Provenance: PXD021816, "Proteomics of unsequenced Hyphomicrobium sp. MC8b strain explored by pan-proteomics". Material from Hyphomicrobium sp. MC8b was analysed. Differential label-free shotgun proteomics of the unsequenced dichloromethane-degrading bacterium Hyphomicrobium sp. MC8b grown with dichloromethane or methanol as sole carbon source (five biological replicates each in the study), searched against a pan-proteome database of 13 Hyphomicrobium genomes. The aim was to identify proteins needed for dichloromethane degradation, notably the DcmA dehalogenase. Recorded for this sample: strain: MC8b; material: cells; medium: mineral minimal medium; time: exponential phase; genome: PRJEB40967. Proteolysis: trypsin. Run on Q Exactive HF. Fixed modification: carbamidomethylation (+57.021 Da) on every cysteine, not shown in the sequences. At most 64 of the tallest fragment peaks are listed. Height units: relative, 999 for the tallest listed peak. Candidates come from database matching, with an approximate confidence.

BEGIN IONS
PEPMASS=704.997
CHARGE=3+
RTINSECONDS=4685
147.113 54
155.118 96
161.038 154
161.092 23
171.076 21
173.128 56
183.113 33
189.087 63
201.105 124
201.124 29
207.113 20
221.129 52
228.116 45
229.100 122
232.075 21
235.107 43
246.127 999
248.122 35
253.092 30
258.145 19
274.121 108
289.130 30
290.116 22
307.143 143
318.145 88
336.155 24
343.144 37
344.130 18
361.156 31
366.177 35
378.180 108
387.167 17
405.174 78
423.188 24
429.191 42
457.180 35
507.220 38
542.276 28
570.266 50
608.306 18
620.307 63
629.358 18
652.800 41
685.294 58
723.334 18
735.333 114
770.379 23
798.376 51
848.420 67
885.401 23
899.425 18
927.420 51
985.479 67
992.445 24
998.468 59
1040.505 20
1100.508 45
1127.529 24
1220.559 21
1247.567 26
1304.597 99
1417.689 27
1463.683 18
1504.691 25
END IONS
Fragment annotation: [(147.113, "y1"), (307.143, "y2"), (378.180, "y3"), (507.220, "y4"), (620.307, "y5"), (735.333, "y6"), (848.420, "y7"), (985.479, "y8"), (1100.508, "y9"), (1247.567, "y10"), (1304.597, "y11"), (652.800, "y11^2"), (1417.689, "y12"), (1504.691, "y13"), (274.121, "b2"), (361.156, "b3"), (289.130, "y2-H2O"), (290.116, "y2-NH3"), (343.144, "b3-H2O"), (246.127, "a2"), (161.092, "internal ST-CO"), (171.076, "internal ST-H2O"), (173.128, "internal IS-CO"), (183.113, "internal IS-H2O"), (189.087, "internal ST"), (201.124, "internal IS"), (207.113, "internal FS-CO"), (232.075, "internal AC"), (235.107, "internal FS"), (253.092, "internal DH"), (258.145, "internal SIG"), (318.145, "internal STF-H2O"), (336.155, "internal STF"), (366.177, "internal DHI"), (423.188, "internal STFS"), (457.180, "internal GFDH")]
Ranking:
1. CISTFSIGFDHIDLEACK (very high)
Theoretical neutral mass: 2111.9656 Da
Matched intensity: 67%
Cleavages seen: 15 of 17
Observed mass: 2111.969 Da